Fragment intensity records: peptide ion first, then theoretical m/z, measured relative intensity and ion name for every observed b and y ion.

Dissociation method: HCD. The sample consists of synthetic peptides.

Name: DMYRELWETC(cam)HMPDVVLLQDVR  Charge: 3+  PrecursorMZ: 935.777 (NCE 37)
175.119 26 y1, 274.187 83 y2, 517.273 9 y4, 566.239 8 b4, 612.771 7 b9++, 630.357 10 y5, 743.441 13 y6, 761.316 8 b11++, 808.366 15 b6, 842.509 10 y7,
941.578 28 y8, 994.445 11 b7, 1056.605 10 y9, 1123.488 27 b8, 1153.658 100 y10, 1224.535 13 b9, 1284.698 13 y11, 1384.566 33 b10

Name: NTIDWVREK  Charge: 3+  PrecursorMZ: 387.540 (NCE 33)
147.113 65 y1, 216.098 9 b2, 216.632 4 y3++, 266.166 8 y4++, 276.155 5 y2, 359.206 43 y5++, 416.719 55 y6++, 432.257 42 y3, 473.261 8 y7++, 531.325 100 y4,
717.404 56 y5, 832.431 71 y6

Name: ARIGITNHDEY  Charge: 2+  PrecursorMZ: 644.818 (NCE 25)
182.081 4 y1, 228.146 4 b2, 341.230 2 b3, 426.151 2 y3, 432.246 12 b8++, 489.759 72 b9++, 511.335 8 b5, 554.281 100 b10++, 563.210 5 y4, 612.383 2 b6,
726.426 20 b7, 863.485 10 b8, 978.512 7 b9, 1061.490 3 y9

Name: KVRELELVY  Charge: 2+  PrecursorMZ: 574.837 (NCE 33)
182.081 41 y1, 281.150 18 y2, 313.703 2 b5++, 378.224 21 b6++, 384.272 3 b3, 434.766 74 b7++, 484.300 34 b8++, 513.314 2 b4, 626.398 7 b5, 755.441 56 b6,
868.525 100 b7, 921.504 3 y7, 967.594 34 b8, 1020.572 3 y8

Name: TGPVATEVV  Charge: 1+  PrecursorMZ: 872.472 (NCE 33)
118.086 5 y1, 159.076 6 b2, 217.155 21 y2, 256.129 100 b3, 346.197 3 y3, 355.198 95 b4, 426.235 95 b5, 447.245 9 y4, 518.282 2 y5, 527.282 27 b6,
656.325 42 b7, 714.403 11 y7, 755.393 20 b8

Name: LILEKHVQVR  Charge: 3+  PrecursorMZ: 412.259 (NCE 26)
175.119 3 y1, 227.175 10 b2, 251.161 1 y4++, 274.187 1 y2, 319.690 9 y5++, 340.259 1 b3, 383.738 15 y6++, 402.246 7 y3, 448.259 11 y7++, 501.314 11 y4,
504.801 100 y8++, 561.343 26 y9++, 638.373 22 y5, 766.468 6 y6, 895.511 3 y7

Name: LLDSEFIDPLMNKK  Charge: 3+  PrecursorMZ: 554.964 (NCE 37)
147.113 29 y1, 227.175 25 b2, 275.208 5 y2, 342.202 7 b3, 365.718 17 y6++, 389.251 19 y3, 520.291 21 y4, 633.375 6 y5, 730.428 100 y6, 845.455 41 y7,
958.539 24 y8, 1105.607 8 y9

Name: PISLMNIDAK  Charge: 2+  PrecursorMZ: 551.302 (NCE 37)
147.113 47 y1, 211.144 42 b2, 218.150 61 y2, 298.176 24 b3, 333.177 43 y3, 446.261 23 y4, 560.304 28 y5, 691.344 33 y6, 804.428 16 y7, 891.460 100 y8,
1004.544 29 y9